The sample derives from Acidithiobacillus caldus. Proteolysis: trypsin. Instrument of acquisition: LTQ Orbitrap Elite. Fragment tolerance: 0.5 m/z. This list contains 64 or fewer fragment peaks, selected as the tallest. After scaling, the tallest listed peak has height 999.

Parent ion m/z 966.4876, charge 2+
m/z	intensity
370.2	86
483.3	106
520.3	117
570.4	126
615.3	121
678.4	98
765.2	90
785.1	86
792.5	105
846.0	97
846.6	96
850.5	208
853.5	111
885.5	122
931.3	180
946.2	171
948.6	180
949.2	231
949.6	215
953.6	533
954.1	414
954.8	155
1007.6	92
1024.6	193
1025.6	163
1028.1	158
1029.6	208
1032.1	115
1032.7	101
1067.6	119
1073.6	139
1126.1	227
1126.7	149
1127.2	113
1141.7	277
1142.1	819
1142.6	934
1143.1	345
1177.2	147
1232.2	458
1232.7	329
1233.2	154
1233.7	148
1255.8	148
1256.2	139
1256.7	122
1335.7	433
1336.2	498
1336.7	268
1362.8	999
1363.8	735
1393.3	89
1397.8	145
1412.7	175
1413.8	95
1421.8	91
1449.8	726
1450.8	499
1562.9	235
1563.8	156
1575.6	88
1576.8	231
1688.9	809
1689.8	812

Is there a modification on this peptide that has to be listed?
Yes. Modification(s): carbamidomethylation on C12.

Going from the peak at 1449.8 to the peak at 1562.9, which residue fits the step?
Observed 113.1, residue mass 113.1, matched to leucine or isoleucine (L/I).

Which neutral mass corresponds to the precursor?
1930.961 Da, calculated as (m/z − 1.00728) × 2.

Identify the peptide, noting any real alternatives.
1. AVAGAISPDGWC[Carbamidomethyl]NIYIPK, probability 0.99

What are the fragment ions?
370.2 b5, 483.3 b6, 520.3 y4, 570.4 b7, 615.3 y5-H2O, 846.0 y15^2+, 931.3 y17^2+, 1007.6 b11-H2O, 1362.8 y11, 1363.8 y11 M+1, 1412.7 b14, 1413.8 b14 M+1, 1449.8 y12, 1450.8 y12 M+1, 1562.9 y13, 1563.8 y13 M+1, 1575.6 b15, 1688.9 b16, 1689.8 b16 M+1

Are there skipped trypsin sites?
No, none.

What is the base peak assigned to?
m/z 1362.8 corresponds to y11, i.e. the last 11 residues (PDGWCNIYIPK), charge 1+.

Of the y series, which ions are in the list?
y4, y11, y12, y13, y15 and y17.

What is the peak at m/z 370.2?
Peak at m/z 370.2, assigned b5: the first 5 residues (AVAGA), charge 1+.